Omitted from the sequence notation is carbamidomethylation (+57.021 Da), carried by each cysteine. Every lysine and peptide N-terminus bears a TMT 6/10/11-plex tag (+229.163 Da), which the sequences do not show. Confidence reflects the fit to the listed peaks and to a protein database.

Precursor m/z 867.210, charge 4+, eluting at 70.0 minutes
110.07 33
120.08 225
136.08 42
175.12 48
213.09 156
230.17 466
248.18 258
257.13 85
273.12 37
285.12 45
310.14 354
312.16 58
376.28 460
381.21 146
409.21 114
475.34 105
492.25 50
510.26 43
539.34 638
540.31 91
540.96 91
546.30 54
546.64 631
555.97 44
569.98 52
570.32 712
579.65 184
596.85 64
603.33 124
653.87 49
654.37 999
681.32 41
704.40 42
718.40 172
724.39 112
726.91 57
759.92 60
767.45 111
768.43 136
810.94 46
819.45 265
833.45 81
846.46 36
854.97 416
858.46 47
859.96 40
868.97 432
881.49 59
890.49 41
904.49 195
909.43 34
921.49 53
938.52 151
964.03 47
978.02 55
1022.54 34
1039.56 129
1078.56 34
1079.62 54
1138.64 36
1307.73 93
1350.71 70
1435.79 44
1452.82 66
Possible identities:
1) FSKEEIDQM(ox)FAAFPPDVTGNLDYK - probable
Modifications: oxidation on M9 | Molecular formula: C150[13C]12H244N31[15N]3O47S | Monoisotopic mass: 3464.7782 Da | Share of listed intensity explained: 50% | Protein: Myosin regulatory light chain 2, ventricular/cardiac muscle isoform (Myl2, P51667) | Residues: 130-153 | Protein's organism: Mus musculus | Precursor neutral mass: 3464.811 Da | Residues the ladder does not order: F1-E5, M9-F13, P15-D16
Annotation: 654.37 is y3 | 539.34 is y2 | 230.17 is tag ion | 376.28 is y1 | 310.14 is int(PPD) | 120.08 is imm(F) | 718.40 is b8++ | 213.09 is int(PD) | 938.52 is y6 | 1039.56 is y7 | 409.21 is int(PPDV) | 724.39 is y11++ | 767.45 is y4 | 1307.73 is b7 | 540.31 is b5++ | 1350.71 is y10 | 596.85 is b6++ | 881.49 is y5 | 312.16 is int(PDV) | 1079.62 is b5 | 921.49 is y6-NH3 | 1435.79 is b8 | 510.26 is int(PPDVT) | 136.08 is imm(Y) | 273.12 is int(TGN) | 1138.64 is y8 | 1022.54 is y7-NH3

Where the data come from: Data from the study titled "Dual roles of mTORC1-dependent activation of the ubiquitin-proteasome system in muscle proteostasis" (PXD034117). The sample was sourced from Mus musculus. Experimental condition: material: skeletal muscle. Protease for the digest: trypsin. Which instrument? Q Exactive HF.